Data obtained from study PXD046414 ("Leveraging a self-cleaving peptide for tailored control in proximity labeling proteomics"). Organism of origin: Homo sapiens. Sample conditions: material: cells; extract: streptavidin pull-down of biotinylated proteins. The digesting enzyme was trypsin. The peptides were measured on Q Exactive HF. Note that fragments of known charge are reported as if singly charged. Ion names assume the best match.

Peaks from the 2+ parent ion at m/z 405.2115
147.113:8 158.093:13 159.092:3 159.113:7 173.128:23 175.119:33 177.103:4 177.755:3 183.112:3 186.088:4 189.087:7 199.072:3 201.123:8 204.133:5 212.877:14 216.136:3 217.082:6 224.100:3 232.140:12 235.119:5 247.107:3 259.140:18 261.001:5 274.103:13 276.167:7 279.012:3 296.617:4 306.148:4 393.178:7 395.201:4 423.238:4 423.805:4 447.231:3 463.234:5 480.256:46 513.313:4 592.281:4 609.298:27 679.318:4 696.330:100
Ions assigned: 158.093 -> y1-NH3, 173.128 -> a2, 175.119 -> y1, 183.112 -> b2-H2O, 189.087 -> int SE-CO, 199.072 -> int SE-H2O, 201.123 -> b2, 217.082 -> int SE, 259.140 -> y2-NH3, 274.103 -> int SEG, 276.167 -> y2, 423.238 -> y3, 463.234 -> y4-NH3, 480.256 -> y4, 609.298 -> y5, 696.330 -> y6
Candidate sequences:
1) ISEGFTR, near certain
Modified residues: none | Elemental formula: C35H56N10O12 | Error: +0.7 ppm | Backbone bonds with an ion: 6 of 6 | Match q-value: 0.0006 | From protein: Histone-lysine N-methyltransferase 2C (KMT2C, Q8NEZ4) | Organism: Homo sapiens | Stretches of unproven order: none